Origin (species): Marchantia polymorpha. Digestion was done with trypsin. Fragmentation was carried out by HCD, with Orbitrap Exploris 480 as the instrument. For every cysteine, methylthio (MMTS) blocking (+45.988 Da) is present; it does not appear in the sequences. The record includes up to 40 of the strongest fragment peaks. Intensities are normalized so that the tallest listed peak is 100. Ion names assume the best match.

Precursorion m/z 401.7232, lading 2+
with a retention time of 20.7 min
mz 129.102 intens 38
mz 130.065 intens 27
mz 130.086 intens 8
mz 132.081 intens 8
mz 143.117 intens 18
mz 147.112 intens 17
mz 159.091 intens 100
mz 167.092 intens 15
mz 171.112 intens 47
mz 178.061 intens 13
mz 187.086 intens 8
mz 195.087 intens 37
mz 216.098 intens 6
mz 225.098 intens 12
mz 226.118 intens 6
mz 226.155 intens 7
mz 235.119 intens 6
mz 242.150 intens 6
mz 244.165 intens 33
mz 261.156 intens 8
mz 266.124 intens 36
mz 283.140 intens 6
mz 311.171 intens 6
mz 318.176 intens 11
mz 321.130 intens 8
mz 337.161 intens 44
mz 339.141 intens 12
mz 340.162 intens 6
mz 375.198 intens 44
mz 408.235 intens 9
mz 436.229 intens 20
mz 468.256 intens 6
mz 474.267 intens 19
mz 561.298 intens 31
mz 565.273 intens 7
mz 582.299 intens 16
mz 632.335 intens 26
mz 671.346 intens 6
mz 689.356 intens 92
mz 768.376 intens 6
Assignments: 147.112 [y1 +K] | 261.156 [y2 +N] | 318.176 [y3 +G] | 375.198 [y4 +G] | 474.267 [y5 +V] | 561.298 [y6 +S] | 632.335 [y7 +A] | 689.356 [y8 +G] | 171.112 [b2 +LG] | 242.150 [b3 +A] | 129.102 [y1-H2O] | 130.086 [y1-NH3] | 671.346 [y8-H2O] | 311.171 [b4-H2O] | 143.117 [a2] | 216.098 [internal-GAS]
Sequences that fit:
- LGASVGGNK (confidence 0.99)
Mods: none
Elemental formula: C33H59N11O12
Monoisotopic mass: 801.4345 Da
Backbone bonds with an ion: 8 of 8
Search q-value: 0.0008
From protein: Protein CHUP1, chloroplastic (AXG93_1593s1130, A0A176WMQ7)
Residues: 774-782
Neutral mass: 801.432 Da
Looks chimeric with: GHAAVWNSHPK, 3+, precursor 401.87. Ions: 195.087 [b2] | 244.165 [y2] | 266.124 [b3] | 337.161 [b4] | 436.229 [b5] | 468.256 [y4] | 582.299 [y5] | 768.376 [y6]